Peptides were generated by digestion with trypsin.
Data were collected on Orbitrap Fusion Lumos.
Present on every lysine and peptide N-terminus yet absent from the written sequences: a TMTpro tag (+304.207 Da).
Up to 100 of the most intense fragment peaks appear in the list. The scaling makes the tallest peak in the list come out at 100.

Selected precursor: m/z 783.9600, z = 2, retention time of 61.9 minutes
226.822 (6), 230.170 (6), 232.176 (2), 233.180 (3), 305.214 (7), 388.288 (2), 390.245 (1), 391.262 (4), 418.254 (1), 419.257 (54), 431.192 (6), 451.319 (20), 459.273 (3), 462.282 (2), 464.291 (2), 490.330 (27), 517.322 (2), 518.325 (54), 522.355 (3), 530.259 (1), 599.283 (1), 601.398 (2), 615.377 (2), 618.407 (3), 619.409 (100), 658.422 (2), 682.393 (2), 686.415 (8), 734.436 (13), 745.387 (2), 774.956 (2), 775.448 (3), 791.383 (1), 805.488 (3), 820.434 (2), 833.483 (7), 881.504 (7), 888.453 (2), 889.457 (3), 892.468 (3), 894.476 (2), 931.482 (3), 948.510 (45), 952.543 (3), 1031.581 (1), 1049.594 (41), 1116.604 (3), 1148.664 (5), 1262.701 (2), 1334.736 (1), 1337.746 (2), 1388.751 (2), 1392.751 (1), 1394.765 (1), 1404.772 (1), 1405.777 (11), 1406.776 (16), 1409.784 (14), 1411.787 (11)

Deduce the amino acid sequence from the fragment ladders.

The precursor is at m/z 783.9600, its charge is 2+, and its neutral mass is 1565.905 Da.

With water plus a proton (19.018) as the starting point, the y ladder from the C-terminus reads:
y1 451.319: +432.301 = K(+304.21)
y2 522.355: +71.036 = A
y3 619.409: +97.054 = P
y4 734.436: +115.027 = D
y5 881.504: +147.068 = F
y6 952.543: +71.039 = A
y7 1049.594: +97.051 = P
y8 1148.664: +99.070 = V
Gap between the last y ion and the whole peptide (MH+): 418.25 = N with the terminal +304.21

In the b series, reading runs from the N-terminus and begins at a proton (1.007):
b1 419.257: +418.250 = N with the terminal +304.21
b2 518.325: +99.068 = V
b3 615.377: +97.052 = P
b4 686.415: +71.038 = A
b5 833.483: +147.068 = F
b6 948.510: +115.027 = D
b8 1116.604: +168.094 = a gap that fits A + P (order open)
The gap from the last b ion to the whole peptide (MH+, less water) is 432.30, which corresponds to K(+304.21)

The assignment is NVPAFDPAK, and calculation gives its mass as 1565.906 Da.

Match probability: 99%
Interpreted peaks: cleaved tag (305.214), a1 (391.262), b1 (419.257), internal-PAFD (431.192), y1 (451.319), a2 (490.330), b2 (518.325), y2 (522.355), internal-PAFDPA (599.283), y3-H2O (601.398), b3 (615.377), y3 (619.409), a4 (658.422), b4 (686.415), y4 (734.436), parent-H2O++ (774.956), parent-NH3++ (775.448), a5 (805.488), b5 (833.483), y5 (881.504), b6-NH3 (931.482), b6 (948.510), y6 (952.543), y7-H2O (1031.581), y7 (1049.594), b8 (1116.604), y8 (1148.664)